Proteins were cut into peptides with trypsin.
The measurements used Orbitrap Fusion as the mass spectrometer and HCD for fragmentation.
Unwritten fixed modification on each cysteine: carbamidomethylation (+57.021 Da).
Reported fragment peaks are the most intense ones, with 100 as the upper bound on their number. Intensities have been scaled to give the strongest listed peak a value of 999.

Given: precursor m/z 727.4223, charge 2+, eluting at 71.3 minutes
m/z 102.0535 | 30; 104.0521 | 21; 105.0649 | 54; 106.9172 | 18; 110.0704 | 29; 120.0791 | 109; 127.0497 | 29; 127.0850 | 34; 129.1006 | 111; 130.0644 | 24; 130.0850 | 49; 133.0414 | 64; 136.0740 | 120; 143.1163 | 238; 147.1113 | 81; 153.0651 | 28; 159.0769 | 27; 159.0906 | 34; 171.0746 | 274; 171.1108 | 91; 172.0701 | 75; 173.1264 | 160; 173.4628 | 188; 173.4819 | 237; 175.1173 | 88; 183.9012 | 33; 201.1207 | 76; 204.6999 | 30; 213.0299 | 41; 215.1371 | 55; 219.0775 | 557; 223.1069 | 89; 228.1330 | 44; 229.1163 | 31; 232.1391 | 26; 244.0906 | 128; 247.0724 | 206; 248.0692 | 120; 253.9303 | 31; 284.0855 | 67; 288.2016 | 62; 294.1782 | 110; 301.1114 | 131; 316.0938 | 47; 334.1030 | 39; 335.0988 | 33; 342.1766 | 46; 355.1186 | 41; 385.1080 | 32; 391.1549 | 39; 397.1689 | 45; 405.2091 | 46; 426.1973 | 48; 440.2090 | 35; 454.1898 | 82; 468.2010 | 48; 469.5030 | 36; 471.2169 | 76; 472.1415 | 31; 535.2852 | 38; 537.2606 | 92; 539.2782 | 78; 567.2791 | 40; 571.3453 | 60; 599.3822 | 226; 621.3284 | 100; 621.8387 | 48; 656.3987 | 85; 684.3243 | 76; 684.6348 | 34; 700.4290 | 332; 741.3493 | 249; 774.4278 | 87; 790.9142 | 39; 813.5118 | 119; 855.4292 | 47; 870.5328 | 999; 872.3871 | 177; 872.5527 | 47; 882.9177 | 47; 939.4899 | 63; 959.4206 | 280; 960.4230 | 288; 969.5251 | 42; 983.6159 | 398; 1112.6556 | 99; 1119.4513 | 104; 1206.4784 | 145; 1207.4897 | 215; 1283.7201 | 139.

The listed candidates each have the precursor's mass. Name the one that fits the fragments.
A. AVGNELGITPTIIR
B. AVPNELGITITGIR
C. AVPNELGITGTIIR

Option A. Matches among the b and y ions: 13 for A, 4 for B and 4 for C.

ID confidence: confident, 99%
Fragment ions: [(102.05, "Imm-E"), (143.12, "a2"), (171.11, "b2"), (175.12, "y1"), (228.13, "b3"), (288.20, "y2"), (301.11, "internal-GNE"), (342.18, "b4"), (454.19, "b5-NH3"), (471.22, "b5"), (599.38, "y5"), (700.43, "y6"), (813.51, "y7"), (870.53, "y8"), (983.62, "y9"), (1112.66, "y10"), (1283.72, "y12")]